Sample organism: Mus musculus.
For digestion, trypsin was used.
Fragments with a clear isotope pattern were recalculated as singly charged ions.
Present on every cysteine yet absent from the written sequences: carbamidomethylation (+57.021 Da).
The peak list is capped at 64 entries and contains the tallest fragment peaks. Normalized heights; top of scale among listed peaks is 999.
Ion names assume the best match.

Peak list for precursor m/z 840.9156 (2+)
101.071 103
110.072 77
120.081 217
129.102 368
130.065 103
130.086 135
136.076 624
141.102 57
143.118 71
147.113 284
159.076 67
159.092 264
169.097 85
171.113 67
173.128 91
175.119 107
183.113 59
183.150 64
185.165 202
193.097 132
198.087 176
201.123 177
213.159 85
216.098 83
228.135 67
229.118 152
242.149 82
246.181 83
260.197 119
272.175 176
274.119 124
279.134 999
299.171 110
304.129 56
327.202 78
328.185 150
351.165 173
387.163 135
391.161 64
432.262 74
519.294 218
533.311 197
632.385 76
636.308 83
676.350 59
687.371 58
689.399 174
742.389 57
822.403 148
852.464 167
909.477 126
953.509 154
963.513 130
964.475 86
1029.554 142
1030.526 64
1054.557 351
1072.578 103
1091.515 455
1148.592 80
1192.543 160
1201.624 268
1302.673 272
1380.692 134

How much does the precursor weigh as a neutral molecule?
Taking the proton mass 1.00728 off the m/z and then multiplying by 2 gives 1679.817 Da.

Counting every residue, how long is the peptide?
Its length is 15 residues.

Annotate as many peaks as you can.
147.113 y1, 246.181 y2, 432.262 y3, 533.311 y4, 953.509 y8, 1054.557 y9, 1201.624 y10, 1302.673 y11, 159.076 b2, 216.098 b3, 129.102 y1-H2O, 130.086 y1-NH3, 198.087 b3-H2O, 120.081 Imm-F, 136.076 Imm-Y, 159.092 Imm-W

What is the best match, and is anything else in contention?
ASGYTFTSYGITWVK (99%)

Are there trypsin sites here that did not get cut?
Zero missed sites.

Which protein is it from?
Immmunoglobulin heavy chain variable region (U5JE79), residues 12 to 26 (not unique: other genes encoding it, 2).

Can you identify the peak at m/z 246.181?
The signal at m/z 246.181 is annotated y2: the last 2 residues (VK), charge 1+.

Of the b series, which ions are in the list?
b2 and b3.